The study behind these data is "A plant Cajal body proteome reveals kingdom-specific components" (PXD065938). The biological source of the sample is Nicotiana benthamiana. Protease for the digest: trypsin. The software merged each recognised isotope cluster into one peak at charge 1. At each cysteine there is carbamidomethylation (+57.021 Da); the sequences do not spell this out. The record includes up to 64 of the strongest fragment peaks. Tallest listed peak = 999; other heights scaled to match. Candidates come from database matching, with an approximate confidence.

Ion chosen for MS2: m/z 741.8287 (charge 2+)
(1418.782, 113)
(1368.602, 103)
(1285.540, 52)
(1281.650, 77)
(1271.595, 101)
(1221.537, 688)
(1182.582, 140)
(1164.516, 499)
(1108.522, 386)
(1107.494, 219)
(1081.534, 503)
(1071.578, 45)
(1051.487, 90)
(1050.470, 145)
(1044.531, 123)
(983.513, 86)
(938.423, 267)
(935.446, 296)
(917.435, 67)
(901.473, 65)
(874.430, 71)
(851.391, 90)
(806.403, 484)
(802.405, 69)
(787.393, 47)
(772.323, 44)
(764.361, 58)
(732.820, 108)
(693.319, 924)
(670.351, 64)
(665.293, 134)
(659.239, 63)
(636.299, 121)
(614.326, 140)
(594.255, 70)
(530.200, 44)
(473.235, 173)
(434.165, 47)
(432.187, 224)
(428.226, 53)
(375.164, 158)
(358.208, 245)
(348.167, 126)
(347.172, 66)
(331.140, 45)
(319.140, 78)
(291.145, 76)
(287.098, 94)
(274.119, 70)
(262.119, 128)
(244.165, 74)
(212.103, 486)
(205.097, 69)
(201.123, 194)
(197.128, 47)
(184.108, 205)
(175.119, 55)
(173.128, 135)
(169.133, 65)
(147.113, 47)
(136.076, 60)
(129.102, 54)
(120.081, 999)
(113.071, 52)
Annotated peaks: 147.113 y1, 244.165 y2, 358.208 y4, 473.235 y5, 636.299 y6, 693.319 y7, 806.403 y8, 935.446 y9, 1050.470 y10, 1107.494 y11, 1164.516 y12, 1221.537 y13, 1368.602 y14, 262.119 b3, 319.140 b4, 129.102 y1-H2O, 917.435 y9-H2O, 530.200 b7-H2O, 659.239 b8-H2O, 772.323 b9-H2O, 291.145 a4, 732.820 precursor-H2O++, 205.097 int GF, 212.103 int GGP, 287.098 int GGGD, 120.081 Imm-F, 136.076 Imm-Y
Proposed sequence: GGFGGGDELGYDGGPK, probability 99%
PTMs: none
Theoretical neutral mass: 1481.6423 Da
Mass error: +0.4 ppm
Residues whose order the peaks leave open: none